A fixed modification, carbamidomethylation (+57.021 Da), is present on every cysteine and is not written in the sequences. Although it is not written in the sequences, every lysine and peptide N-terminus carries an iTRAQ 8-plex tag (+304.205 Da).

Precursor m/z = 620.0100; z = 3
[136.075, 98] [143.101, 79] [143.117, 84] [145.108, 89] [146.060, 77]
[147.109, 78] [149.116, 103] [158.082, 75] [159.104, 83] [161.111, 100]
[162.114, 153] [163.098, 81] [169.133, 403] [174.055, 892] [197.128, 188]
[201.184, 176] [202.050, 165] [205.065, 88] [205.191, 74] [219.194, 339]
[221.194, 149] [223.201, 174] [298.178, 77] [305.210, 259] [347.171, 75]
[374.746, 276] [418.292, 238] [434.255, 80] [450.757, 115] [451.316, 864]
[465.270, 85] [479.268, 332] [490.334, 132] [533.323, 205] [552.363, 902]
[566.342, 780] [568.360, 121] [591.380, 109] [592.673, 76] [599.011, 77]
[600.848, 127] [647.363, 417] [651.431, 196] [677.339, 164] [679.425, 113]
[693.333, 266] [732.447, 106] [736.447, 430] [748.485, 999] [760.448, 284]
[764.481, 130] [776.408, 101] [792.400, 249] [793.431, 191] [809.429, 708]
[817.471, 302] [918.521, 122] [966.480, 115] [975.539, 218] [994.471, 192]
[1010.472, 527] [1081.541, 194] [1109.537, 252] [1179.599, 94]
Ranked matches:
  LN[Deamidated]GGLGTGM[Oxidation]GLDK - 0.99
Chemical formula: C65[13C]14H136N20[15N]2O26S
Matched intensity: 30%
Bond coverage: 11 of 12
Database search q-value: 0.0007
Protein: UTP--glucose-1-phosphate uridylyltransferase (PTTT1_LOCUS33050, A0A8J9X472)
Neutral mass: 1857.008 Da
Order taken from the database: none
Marked peaks:
[136.075, 98](unassigned) [143.101, 79](unassigned) [143.117, 84](unassigned) [145.108, 89](unassigned) [146.060, 77](unassigned)
[147.109, 78](unassigned) [149.116, 103](unassigned) [158.082, 75](unassigned) [159.104, 83](unassigned) [161.111, 100](unassigned)
[162.114, 153](unassigned) [163.098, 81](unassigned) [169.133, 403](unassigned) [174.055, 892](unassigned) [197.128, 188](unassigned)
[201.184, 176](unassigned) [202.050, 165](unassigned) [205.065, 88](unassigned) [205.191, 74](unassigned) [219.194, 339](unassigned)
[221.194, 149](unassigned) [223.201, 174](unassigned) [298.178, 77](unassigned) [305.210, 259](whole tag) [347.171, 75](unassigned)
[374.746, 276](unassigned) [418.292, 238](b1) [434.255, 80](unassigned) [450.757, 115](unassigned) [451.316, 864](y1)
[465.270, 85](unassigned) [479.268, 332](unassigned) [490.334, 132](unassigned) [533.323, 205](b2) [552.363, 902](unassigned)
[566.342, 780](y2) [568.360, 121](unassigned) [591.380, 109](unassigned) [592.673, 76](unassigned) [599.011, 77](unassigned)
[600.848, 127](unassigned) [647.363, 417](b4) [651.431, 196](unassigned) [677.339, 164](unassigned) [679.425, 113](y3)
[693.333, 266](unassigned) [732.447, 106](unassigned) [736.447, 430](y4) [748.485, 999](unassigned) [760.448, 284](b5)
[764.481, 130](unassigned) [776.408, 101](unassigned) [792.400, 249](unassigned) [793.431, 191](unassigned) [809.429, 708](unassigned)
[817.471, 302](b6) [918.521, 122](b7) [966.480, 115](unassigned) [975.539, 218](b8) [994.471, 192](unassigned)
[1010.472, 527](unassigned) [1081.541, 194](y8-NH3) [1109.537, 252](unassigned) [1179.599, 94](b10)

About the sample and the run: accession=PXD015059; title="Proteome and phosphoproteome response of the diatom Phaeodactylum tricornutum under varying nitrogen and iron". The sample analysed here came from Phaeodactylum tricornutum. Recorded for this sample: material: cells. The peptides result from digestion with trypsin. Tandem mass spectra were obtained on LTQ Orbitrap Velos.